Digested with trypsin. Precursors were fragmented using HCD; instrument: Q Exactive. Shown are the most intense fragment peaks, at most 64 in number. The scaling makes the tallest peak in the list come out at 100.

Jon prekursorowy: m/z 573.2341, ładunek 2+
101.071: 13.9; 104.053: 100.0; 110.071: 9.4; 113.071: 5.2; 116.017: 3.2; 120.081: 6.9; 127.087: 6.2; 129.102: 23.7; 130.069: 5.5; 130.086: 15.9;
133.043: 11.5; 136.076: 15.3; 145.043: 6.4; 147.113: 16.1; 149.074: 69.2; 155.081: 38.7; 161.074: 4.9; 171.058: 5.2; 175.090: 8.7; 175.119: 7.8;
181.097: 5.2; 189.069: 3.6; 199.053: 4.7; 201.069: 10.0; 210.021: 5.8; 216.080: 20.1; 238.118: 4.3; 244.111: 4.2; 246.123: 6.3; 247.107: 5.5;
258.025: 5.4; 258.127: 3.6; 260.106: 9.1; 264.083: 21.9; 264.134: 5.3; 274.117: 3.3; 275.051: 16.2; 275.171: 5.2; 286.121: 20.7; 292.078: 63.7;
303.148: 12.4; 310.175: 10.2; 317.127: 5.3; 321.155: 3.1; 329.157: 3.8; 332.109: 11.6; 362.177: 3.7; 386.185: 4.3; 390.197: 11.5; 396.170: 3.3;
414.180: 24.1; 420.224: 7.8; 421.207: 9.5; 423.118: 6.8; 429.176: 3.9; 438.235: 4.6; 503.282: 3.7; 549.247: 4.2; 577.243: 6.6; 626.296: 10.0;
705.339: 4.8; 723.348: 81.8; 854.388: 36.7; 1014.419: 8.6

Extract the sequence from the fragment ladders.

Precursor (2+) at m/z 573.2341: neutral mass 1144.454 Da.

y ladder from the C-terminus, baseline water + proton = 19.018:
y1 147.113: +128.095 = K
y2 310.175: +163.062 = Y
y3 438.235: +128.060 = Q
y5 626.296: +188.061 = a gap that could be G + M, or S + T
y6 723.348: +97.052 = P
y7 854.388: +131.040 = M
y8 1014.419: +160.031 = C(+57.02)
The gap from the last y ion to the whole peptide (MH+) is 131.04, which corresponds to M

b series from the N-terminal end, starting value H+ (1.007):
b2 292.078: +291.071 = a gap that could be C(+57.02) + M
b3 423.118: +131.040 = M

That gives MC(cam)MP<188.061>QYK; these steps do not settle the rest.

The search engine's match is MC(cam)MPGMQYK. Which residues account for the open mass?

- GM: calculated 188.062, observed 188.061
The peptide's calculated mass is 1144.454 Da.

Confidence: 99%
Fragment annotation: 147.11 y1, 310.18 y2, 438.24 y3, 626.30 y5, 723.35 y6, 362.18 y6^2+, 854.39 y7, 1014.42 y8, 292.08 b2, 423.12 b3, 129.10 y1-H2O, 130.09 y1-NH3, 420.22 y3-H2O, 421.21 y3-NH3, 264.08 a2, 127.09 int(PG-CO), 155.08 int(PG), 161.07 int(GM-CO), 189.07 int(GM), 260.11 int(MQ), 286.12 int(MPG), 317.13 int(GMQ), 414.18 int(PGMQ), 577.24 int(PGMQY), 101.07 immonium Q, 104.05 immonium M, 133.04 immonium C(cam), 136.08 immonium Y